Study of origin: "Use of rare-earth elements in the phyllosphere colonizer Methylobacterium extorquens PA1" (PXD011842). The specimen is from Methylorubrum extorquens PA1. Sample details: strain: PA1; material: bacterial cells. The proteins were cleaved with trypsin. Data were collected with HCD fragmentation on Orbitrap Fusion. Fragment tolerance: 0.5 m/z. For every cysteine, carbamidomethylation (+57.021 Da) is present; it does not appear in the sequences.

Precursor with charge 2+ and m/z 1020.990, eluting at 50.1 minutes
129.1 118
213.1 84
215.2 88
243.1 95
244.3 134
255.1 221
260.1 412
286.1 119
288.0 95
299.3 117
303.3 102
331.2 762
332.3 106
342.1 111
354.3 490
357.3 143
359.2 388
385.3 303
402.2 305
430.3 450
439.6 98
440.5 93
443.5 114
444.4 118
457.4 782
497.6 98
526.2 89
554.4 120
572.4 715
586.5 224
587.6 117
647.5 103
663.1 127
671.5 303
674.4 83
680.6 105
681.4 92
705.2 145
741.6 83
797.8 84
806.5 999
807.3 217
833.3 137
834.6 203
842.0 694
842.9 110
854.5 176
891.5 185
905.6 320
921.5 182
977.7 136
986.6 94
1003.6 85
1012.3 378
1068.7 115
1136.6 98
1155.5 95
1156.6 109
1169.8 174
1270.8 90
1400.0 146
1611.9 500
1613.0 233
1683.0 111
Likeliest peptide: AGMVAPDETTYAYVN[+0.9840]GRPK - 99%
Modifications: deamidation on N15; Chemical formula: C89H137N23O30S; Calculated monoisotopic mass: 2039.9622 Da; Matched intensity: 57%; Cleavages seen: 13 of 18; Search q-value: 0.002
Peak labels:
129.1 118 b2
213.1 84 unknown
215.2 88 unknown
243.1 95 unknown
244.3 134 y2
255.1 221 unknown
260.1 412 b3
286.1 119 unknown
288.0 95 unknown
299.3 117 unknown
303.3 102 unknown
331.2 762 unknown
332.3 106 unknown
342.1 111 unknown
354.3 490 unknown
357.3 143 unknown
359.2 388 b4
385.3 303 unknown
402.2 305 a5
430.3 450 b5
439.6 98 unknown
440.5 93 unknown
443.5 114 unknown
444.4 118 unknown
457.4 782 y4
497.6 98 unknown
526.2 89 unknown
554.4 120 y5-H2O
572.4 715 y5
586.5 224 unknown
587.6 117 unknown
647.5 103 unknown
663.1 127 unknown
671.5 303 y6
674.4 83 unknown
680.6 105 unknown
681.4 92 unknown
705.2 145 unknown
741.6 83 unknown
797.8 84 unknown
806.5 999 y14(2+)
807.3 217 unknown
833.3 137 unknown
834.6 203 y7
842.0 694 y15(2+)
842.9 110 unknown
854.5 176 b9-H2O
891.5 185 y16(2+)
905.6 320 y8
921.5 182 unknown
977.7 136 unknown
986.6 94 unknown
1003.6 85 unknown
1012.3 378 precursor-H2O(2+)
1068.7 115 y9
1136.6 98 b11
1155.5 95 unknown
1156.6 109 unknown
1169.8 174 y10
1270.8 90 y11
1400.0 146 unknown
1611.9 500 y14
1613.0 233 y14 iso1
1683.0 111 y15